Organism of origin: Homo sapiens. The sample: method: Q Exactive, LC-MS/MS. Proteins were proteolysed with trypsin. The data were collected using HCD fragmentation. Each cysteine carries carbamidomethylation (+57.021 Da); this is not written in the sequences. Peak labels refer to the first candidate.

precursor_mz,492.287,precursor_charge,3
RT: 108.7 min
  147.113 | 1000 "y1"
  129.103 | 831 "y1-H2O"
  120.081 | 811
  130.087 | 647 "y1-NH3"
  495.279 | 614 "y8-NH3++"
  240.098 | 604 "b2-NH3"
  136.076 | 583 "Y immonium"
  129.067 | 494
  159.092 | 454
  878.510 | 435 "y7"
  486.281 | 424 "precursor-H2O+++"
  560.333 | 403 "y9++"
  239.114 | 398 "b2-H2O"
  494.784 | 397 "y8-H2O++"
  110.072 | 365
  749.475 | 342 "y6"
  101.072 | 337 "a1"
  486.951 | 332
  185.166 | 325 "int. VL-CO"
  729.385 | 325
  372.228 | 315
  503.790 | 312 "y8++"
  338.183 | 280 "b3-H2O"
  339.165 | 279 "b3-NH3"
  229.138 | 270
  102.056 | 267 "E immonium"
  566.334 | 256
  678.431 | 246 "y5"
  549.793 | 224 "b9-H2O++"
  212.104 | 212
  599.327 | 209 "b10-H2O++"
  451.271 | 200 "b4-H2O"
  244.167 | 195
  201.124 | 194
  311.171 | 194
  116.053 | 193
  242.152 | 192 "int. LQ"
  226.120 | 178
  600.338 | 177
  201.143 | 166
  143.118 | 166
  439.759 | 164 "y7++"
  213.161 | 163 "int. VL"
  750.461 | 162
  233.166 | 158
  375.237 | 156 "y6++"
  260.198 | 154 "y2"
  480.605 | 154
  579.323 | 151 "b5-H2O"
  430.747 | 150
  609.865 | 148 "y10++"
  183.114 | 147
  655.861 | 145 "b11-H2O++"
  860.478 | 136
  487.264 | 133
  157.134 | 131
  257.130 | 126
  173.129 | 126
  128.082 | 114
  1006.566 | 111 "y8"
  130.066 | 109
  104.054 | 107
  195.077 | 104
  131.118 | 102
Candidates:
1) QQVLQEAYRVLK, 99%
PTMs: none; Share of listed intensity explained: 60%; Backbone bonds with an ion: 8 of 11; From protein: Arsenite methyltransferase (AS3MT, Q9HBK9); Precursor neutral mass: 1473.839 Da